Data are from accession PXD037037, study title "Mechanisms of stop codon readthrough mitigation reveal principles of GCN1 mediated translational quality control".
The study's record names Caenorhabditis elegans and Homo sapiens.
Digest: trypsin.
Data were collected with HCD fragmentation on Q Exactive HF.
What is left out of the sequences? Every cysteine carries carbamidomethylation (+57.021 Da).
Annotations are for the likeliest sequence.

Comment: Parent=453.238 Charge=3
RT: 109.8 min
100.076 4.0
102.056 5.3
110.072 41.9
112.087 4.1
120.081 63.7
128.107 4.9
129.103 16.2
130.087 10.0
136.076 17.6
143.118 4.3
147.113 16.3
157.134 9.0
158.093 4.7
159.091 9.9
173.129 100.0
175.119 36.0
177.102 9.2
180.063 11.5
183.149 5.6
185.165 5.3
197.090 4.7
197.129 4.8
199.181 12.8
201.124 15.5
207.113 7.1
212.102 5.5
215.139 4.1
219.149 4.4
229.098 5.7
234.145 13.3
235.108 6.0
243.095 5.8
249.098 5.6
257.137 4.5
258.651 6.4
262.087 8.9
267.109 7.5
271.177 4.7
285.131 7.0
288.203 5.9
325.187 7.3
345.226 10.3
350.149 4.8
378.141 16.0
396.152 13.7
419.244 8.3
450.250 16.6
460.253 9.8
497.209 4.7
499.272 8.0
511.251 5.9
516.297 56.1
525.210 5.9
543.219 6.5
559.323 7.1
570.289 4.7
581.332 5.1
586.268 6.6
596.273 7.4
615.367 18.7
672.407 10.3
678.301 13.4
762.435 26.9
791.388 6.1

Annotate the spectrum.
175.12 y1 +R, 288.20 y2 +L, 419.24 y3 +M, 516.30 y4 +P, 258.65 y4++, 615.37 y5 +V, 762.44 y6 +F, 450.25 y7++ +H, 201.12 b2 +SL, 596.27 b5 +EEH, 158.09 y1-NH3, 271.18 y2-NH3, 499.27 y4-NH3, 570.29 y9-H2O++, 173.13 a2, 197.13 int. VP, 249.10 int. EH-H2O, 267.11 int. EH, 378.14 int. EEH-H2O, 396.15 int. EEH, 543.22 int. EEHF, 102.06 imm(E), 110.07 imm(H), 112.09 imm(R-NH3), 120.08 imm(F)

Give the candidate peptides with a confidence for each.
SLEEHFVPMLR (prob. 0.99)